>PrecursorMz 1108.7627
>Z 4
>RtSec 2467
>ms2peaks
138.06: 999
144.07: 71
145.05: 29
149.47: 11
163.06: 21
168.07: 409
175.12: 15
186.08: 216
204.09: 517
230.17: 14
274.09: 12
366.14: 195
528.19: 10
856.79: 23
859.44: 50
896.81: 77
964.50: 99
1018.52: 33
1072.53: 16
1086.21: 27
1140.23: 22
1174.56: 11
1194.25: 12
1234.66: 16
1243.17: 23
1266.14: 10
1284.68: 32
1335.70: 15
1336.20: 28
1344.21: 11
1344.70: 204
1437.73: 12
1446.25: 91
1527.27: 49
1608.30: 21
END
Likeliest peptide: no confident match
Neutral mass: 4431.022 Da

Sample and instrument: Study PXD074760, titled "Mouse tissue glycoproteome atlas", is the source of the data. Sampled organism(s): Mus musculus. Conditions of this sample: strain: C57BL/6N; material: small intestine; extract: glycopeptide enriched (ZIC-HILIC); sex: 5 male and 5 female mice plus pooled reference in one TMT set. Digested with trypsin. Setup: Orbitrap Exploris 240, HCD.